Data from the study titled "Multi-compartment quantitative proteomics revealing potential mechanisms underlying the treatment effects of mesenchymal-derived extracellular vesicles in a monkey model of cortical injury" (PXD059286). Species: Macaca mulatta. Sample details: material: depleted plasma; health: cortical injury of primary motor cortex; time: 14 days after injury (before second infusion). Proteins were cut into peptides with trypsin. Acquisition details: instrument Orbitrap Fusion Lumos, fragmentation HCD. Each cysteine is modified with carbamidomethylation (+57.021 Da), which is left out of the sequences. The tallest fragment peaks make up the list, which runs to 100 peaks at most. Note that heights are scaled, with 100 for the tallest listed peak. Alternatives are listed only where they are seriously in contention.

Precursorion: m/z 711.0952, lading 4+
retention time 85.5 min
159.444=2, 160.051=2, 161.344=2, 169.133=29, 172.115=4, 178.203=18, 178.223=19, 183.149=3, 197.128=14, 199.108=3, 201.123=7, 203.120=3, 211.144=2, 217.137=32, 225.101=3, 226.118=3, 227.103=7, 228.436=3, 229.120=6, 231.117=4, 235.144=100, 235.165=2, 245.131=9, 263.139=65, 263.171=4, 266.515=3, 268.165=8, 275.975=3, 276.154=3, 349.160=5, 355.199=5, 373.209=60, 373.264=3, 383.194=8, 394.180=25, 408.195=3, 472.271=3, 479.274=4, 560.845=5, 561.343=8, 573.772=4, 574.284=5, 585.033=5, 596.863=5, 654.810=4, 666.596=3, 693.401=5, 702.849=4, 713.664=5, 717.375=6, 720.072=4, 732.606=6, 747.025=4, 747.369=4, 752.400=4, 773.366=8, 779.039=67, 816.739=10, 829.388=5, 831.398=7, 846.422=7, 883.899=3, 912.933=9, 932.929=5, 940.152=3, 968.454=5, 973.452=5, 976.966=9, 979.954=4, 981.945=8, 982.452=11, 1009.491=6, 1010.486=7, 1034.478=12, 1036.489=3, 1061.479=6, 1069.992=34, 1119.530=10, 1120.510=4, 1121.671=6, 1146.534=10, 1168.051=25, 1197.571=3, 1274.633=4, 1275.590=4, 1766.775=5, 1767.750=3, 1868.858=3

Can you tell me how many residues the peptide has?
Peptide length = 24 residues.

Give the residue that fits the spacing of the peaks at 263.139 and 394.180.
Delta = 131.041; match: methionine (M) (residue mass 131.040).

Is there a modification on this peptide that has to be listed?
No.

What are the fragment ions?
276.154 -> y2, 373.209 -> y3, 472.271 -> y4, 717.375 -> y7, 846.422 -> y8, 1009.491 -> y9, 1146.534 -> y10, 573.772 -> y10++, 1274.633 -> y11, 831.398 -> y14++, 912.933 -> y15++, 976.966 -> y16++, 1034.478 -> y17++, 1069.992 -> y18++, 713.664 -> y18+++, 1119.530 -> y19++, 1168.051 -> y20++, 779.039 -> y20+++, 816.739 -> y21+++, 263.139 -> b2, 394.180 -> b3, 355.199 -> y3-H2O, 829.388 -> y8-NH3, 968.454 -> y16-NH3++, 1061.479 -> y18-NH3++, 245.131 -> b2-H2O, 235.144 -> a2, 169.133 -> PV-CO internal, 183.149 -> LP-CO internal, 197.128 -> PV internal, 199.108 -> PE-CO internal, 201.123 -> TV internal, 203.120 -> VM-CO internal, 211.144 -> LP internal, 227.103 -> PE internal, 231.117 -> VM internal, 268.165 -> PVA internal, 383.194 -> PVAD internal, 1010.486 -> y9 13C

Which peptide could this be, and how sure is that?
YVMLPVADQYNCIKHYEGSTVPEK - firm

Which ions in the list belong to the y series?
y2, y3, y4, y7, y8, y9, y10, y11, y14, y15, y16, y17, y18, y19, y20 and y21.

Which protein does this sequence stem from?
Peptidase S1 domain-containing protein (EGK_12957, G7NQN4), residues 279 to 302; the same sequence is also encoded elsewhere (other genes: 3).

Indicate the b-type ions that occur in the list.
b2 and b3.